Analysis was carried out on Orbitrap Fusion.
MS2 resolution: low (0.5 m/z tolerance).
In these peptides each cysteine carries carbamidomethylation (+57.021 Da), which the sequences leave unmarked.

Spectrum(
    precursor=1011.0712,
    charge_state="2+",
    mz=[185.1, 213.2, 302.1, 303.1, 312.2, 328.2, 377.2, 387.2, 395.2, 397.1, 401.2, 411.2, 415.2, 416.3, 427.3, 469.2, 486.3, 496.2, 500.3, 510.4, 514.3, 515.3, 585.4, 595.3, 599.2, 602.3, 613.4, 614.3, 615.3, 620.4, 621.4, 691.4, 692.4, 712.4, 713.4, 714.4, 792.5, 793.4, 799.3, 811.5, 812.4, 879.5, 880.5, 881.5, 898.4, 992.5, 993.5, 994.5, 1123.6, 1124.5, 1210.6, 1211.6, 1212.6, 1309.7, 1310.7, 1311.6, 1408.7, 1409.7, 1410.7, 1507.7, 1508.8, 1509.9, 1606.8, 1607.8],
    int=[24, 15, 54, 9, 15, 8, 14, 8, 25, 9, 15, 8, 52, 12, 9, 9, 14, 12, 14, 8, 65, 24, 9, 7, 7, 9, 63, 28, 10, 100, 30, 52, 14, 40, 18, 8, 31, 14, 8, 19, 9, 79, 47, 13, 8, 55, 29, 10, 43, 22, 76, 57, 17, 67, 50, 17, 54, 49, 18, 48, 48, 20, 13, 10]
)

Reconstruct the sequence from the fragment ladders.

Precursor record: m/z 1011.0712 | charge 2+ | neutral mass 2020.128 Da.

Reading the y ions from the C-terminus, with water plus a proton (19.018) as the start:
y ion 185.1: +166.1 = a gap, left open
y ion 395.2: +210.1 = possibly L/I + P (order not shown)
y ion 620.4: +225.2 = possibly K/Q + P (order not shown)
y ion 691.4: +71.0 = A
y ion 792.5: +101.1 = T
y ion 879.5: +87.0 = S
y ion 992.5: +113.0 = L/I
y ion 1123.6: +131.1 = M
y ion 1210.6: +87.0 = S
y ion 1309.7: +99.1 = V
y ion 1408.7: +99.0 = V
y ion 1507.7: +99.0 = V
y ion 1606.8: +99.1 = V
Step from the last y ion to MH+: 414.3 = a gap, left open

Here is the b series, read from the N-terminus and starting from a proton (1.007):
b ion 302.1: +301.1 = possibly D + W (order not shown)
b ion 415.2: +113.1 = L/I
b ion 514.3: +99.1 = V
b ion 613.4: +99.1 = V
b ion 712.4: +99.0 = V
b ion 811.5: +99.1 = V
b ion 898.4: +86.9 = S

Partial sequence: [gap 301.1]LVVVVSMLSTA[gap 225.2][gap 210.1][gap 166.1]. Leu and Ile weigh the same, so both are written L.

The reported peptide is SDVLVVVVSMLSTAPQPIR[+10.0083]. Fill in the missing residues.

SDV weighs 301.127, for the gap of 301.1.
PQ weighs 225.111, for the gap of 225.2.
PI weighs 210.137, for the gap of 210.1.
R[+10.0083] weighs 166.109, for the gap of 166.1.
Peptide mass: 2020.127 Da (calculated).

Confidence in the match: firm
Fragment annotation: 185.1 -> y1, 395.2 -> y3, 620.4 -> y5, 691.4 -> y6, 792.5 -> y7, 879.5 -> y8, 992.5 -> y9, 1123.6 -> y10, 1210.6 -> y11, 1309.7 -> y12, 1408.7 -> y13, 1507.7 -> y14, 1606.8 -> y15, 302.1 -> b3, 415.2 -> b4, 514.3 -> b5, 613.4 -> b6, 712.4 -> b7, 811.5 -> b8, 898.4 -> b9, 377.2 -> y3-H2O, 602.3 -> y5-H2O, 397.1 -> b4-H2O, 496.2 -> b5-H2O, 595.3 -> b6-H2O, 387.2 -> a4, 486.3 -> a5, 585.4 -> a6, 416.3 -> b4 isotope, 515.3 -> b5 isotope, 614.3 -> b6 isotope, 621.4 -> y5 isotope, 692.4 -> y6 isotope, 713.4 -> b7 isotope, 812.4 -> b8 isotope, 880.5 -> y8 isotope, 993.5 -> y9 isotope, 1124.5 -> y10 isotope, 1211.6 -> y11 isotope, 1310.7 -> y12 isotope, 1409.7 -> y13 isotope, 1508.8 -> y14 isotope, 1607.8 -> y15 isotope